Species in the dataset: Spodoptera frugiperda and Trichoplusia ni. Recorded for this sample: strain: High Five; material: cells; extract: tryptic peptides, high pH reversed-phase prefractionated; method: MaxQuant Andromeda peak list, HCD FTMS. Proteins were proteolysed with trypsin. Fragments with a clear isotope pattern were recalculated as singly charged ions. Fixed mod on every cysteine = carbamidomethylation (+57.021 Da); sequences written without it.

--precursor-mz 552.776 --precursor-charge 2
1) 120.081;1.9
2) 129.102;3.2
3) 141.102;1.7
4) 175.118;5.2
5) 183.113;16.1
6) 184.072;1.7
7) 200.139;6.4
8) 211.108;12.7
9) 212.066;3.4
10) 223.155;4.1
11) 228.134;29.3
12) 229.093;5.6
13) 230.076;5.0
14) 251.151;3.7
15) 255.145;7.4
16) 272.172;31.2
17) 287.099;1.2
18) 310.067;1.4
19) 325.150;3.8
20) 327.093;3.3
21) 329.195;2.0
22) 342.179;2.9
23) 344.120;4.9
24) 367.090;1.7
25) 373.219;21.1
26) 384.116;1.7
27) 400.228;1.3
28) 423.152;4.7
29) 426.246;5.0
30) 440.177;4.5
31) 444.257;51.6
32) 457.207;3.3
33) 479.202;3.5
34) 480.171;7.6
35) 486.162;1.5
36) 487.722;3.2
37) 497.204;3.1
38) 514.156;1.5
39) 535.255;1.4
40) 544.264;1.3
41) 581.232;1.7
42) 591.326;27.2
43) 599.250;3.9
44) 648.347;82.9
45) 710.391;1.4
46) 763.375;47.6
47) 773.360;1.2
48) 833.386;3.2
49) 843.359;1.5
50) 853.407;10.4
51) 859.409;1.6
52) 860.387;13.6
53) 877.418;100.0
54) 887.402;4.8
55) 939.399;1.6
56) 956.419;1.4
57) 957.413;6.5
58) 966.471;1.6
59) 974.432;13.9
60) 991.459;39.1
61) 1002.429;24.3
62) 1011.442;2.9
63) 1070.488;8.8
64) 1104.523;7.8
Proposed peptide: LNNDGFATPR 0.99
PTMs: none; Calculated monoisotopic mass: 1103.5360 Da; Intensity explained: 79%; Precursor neutral mass: 1103.537 Da
Fragment annotation:
120.081,imm(F)
175.118,y1
200.139,a2
211.108,b2-NH3
228.134,b2
229.093,NN internal
230.076,ND internal
255.145,y2-NH3
272.172,y2
287.099,NDG internal
325.150,b3-NH3
342.179,b3
344.120,NND internal
373.219,y3
426.246,y4-H2O
440.177,b4-NH3
444.257,y4
457.207,b4
487.722,y9-NH3++
497.204,b5-NH3
544.264,parent-NH3++
591.326,y5
648.347,y6
763.375,y7
833.386,b8
859.409,y8-H2O
860.387,y8-NH3
877.418,y8
974.432,y9-NH3
991.459,y9